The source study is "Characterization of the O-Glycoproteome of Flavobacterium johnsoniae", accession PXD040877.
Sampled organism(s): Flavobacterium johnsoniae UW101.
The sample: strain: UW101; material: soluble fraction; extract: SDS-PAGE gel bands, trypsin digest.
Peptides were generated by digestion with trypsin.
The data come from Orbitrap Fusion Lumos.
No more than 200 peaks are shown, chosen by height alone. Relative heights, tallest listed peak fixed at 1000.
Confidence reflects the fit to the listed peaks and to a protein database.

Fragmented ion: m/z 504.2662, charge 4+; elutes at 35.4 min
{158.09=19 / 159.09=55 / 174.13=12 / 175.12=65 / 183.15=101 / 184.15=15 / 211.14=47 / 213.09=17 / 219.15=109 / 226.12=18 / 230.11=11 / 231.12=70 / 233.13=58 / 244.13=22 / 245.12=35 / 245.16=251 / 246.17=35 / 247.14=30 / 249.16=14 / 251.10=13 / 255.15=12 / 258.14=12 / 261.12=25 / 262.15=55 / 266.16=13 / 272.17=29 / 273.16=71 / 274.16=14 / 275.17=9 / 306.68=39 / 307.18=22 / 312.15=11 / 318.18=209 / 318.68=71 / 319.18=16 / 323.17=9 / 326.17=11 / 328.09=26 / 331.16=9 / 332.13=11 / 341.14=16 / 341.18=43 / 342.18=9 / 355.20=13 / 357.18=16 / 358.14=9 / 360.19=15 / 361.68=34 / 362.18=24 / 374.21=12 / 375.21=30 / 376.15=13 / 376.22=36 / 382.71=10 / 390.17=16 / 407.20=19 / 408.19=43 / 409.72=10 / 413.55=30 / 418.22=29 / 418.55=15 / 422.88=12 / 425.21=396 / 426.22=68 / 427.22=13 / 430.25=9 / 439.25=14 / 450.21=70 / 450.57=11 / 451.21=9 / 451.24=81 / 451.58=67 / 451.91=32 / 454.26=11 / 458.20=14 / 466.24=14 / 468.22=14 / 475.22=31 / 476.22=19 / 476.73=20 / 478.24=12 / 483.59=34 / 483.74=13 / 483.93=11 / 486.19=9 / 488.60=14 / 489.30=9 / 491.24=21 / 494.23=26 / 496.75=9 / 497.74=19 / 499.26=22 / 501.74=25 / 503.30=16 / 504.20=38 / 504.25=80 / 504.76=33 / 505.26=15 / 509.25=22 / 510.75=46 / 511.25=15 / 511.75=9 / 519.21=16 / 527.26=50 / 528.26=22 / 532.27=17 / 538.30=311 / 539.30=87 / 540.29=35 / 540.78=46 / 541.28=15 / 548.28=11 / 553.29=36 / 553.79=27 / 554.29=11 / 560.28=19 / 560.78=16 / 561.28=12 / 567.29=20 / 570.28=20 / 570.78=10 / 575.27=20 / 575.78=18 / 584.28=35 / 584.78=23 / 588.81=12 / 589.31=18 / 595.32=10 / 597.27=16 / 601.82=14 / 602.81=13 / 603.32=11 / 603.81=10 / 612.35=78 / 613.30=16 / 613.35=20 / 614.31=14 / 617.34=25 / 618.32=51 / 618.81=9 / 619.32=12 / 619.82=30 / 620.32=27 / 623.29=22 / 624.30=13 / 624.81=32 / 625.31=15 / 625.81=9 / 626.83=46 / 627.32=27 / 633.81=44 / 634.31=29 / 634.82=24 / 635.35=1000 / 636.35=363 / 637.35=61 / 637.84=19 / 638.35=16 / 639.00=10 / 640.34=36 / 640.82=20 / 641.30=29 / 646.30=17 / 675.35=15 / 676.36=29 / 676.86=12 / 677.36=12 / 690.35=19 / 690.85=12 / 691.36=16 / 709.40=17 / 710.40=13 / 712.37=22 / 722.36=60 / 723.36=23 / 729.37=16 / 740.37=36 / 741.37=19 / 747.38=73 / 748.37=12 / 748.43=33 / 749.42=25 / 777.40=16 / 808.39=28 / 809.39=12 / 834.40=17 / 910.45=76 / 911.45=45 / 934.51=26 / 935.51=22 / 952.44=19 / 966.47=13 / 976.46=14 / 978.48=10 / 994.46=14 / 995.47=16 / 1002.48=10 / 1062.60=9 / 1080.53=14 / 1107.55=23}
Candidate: [Delta:H(2)C(2)]-VFSDKHPDKWIPLYSR
Certainty: high, 85%
PTMs: an acetaldehyde adduct on the N-terminus
Calculated mass: 2013.0472 Da
Explained intensity: 61%
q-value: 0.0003
Source protein: Kynurenine 3-monooxygenase (kmo, A5FMP6)
Neutral mass: 2013.036 Da
Annotation:
- 635.35: y5
- 425.21: y3
- 636.35: y5 iso1
- 538.30: y4
- 245.16: a2
- 318.18: y5^2
- 183.15: internal IP-28
- 539.30: y4 iso1
- 273.16: b2
- 318.68: y5^2 iso1
- 426.22: y3 iso1
- 175.12: y1
- 637.35: y5 iso2
- 722.36: b6-18
- 262.15: y2
- 159.09: immonium W
- 618.32: y5-17
- 527.26: internal PDKW
- 211.14: internal IP
- 540.78: b9^2
- 633.81: b10^2
- 408.19: y3-17
- 341.18: internal PDK
- 740.37: b6
- 640.34: internal PDKWI
- 245.12: y2-17
- 246.17: a2 iso1
- 361.68: b6-18^2
- 748.43: y6
- 624.81: b10-18^2
- 475.22: b4
- 634.31: b10^2 iso1
- 934.51: y7
- 617.34: y5-18
- 362.18: b6-18^2 iso1
- 634.82: b10^2 iso2
- 723.36: b6-18 iso1
- 528.26: internal PDKW iso1
- 712.37: a6
- 935.51: y7 iso1
- 244.13: internal DK
- 476.73: b8^2
- 158.09: y1-17
- 476.22: b4 iso1
- 952.44: b8
- 741.37: b6 iso1
- 637.84: y10^2
- 690.35: b11^2
- 407.20: y3-18
- 213.09: internal PD
- 691.36: b11^2 iso2
- 638.35: y5 iso3
- 319.18: y5^2 iso2
- 184.15: internal IP-28 iso1
- 541.28: b9^2 iso1
- 360.19: b3
- 625.31: b10-18^2 iso1
- 274.16: b2 iso1
- 468.22: b8-17^2
- 1080.53: b9
- 427.22: y3 iso2
- 266.16: internal KH
- 251.10: internal YS
- 255.15: b2-18
- 478.24: internal DKHP
- 619.32: y5-17 iso1
- 374.21: internal PLY
- 690.85: b11^2 iso1
- 422.88: b10^3
- 342.18: internal PDK iso1
- 1062.60: y8
- 625.81: b10-18^2 iso2
- 331.16: internal SDK